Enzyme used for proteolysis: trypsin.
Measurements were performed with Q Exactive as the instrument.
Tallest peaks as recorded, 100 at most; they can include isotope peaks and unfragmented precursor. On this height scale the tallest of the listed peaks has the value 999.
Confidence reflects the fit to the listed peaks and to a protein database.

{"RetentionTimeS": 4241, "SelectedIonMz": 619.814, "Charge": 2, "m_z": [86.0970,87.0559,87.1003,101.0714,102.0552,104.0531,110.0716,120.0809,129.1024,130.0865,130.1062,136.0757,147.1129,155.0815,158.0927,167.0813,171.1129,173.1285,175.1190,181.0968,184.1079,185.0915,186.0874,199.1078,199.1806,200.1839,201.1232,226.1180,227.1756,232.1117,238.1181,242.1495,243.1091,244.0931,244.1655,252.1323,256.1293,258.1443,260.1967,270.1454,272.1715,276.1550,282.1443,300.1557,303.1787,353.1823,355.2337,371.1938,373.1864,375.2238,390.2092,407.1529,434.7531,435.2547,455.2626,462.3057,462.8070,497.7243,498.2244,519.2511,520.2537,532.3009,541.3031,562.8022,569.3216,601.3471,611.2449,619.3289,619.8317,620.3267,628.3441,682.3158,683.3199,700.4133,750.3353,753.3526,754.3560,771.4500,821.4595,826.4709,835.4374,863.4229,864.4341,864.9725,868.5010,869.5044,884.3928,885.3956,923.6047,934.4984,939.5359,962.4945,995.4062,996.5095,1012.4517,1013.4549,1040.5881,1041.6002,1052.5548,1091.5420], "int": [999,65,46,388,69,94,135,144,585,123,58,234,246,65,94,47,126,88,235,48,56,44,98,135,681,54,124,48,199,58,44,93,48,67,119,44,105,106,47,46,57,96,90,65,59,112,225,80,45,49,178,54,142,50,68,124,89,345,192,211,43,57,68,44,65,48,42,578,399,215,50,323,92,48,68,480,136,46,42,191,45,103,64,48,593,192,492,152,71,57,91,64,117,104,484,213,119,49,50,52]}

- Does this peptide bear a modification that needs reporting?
  Negative.

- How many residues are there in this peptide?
  Its length is 10 residues.

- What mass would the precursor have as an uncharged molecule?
  1237.613 Da = 2 × (m/z − 1.00728).

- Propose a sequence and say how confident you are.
  1) LIQMAYESQR [0.99]

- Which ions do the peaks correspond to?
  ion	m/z
Imm-L/I	86.0970
Imm-L/I iso1	87.1003
Imm-Q	101.0714
Imm-E	102.0552
Imm-M	104.0531
Imm-Y	136.0757
y1-NH3	158.0927
y1	175.1190
a2	199.1806
a2 iso1	200.1839
b2	227.1756
int(IQ)	242.1495
y2	303.1787
b3	355.2337
y3-NH3	373.1864
y3	390.2092
y8-H2O++	497.7243
y8-H2O++ iso1	498.2244
y4	519.2511
y4 iso1	520.2537
y5	682.3158
y5 iso1	683.3199
y6	753.3526
y6 iso1	754.3560
y7	884.3928
y7 iso1	885.3956
y8	1012.4517
y8 iso1	1013.4549

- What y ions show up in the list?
  y1, y2, y3, y4, y5, y6, y7 and y8.

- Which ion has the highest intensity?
  Peak m/z 86.0970 -> Imm-L/I: the immonium ion of leucine or isoleucine.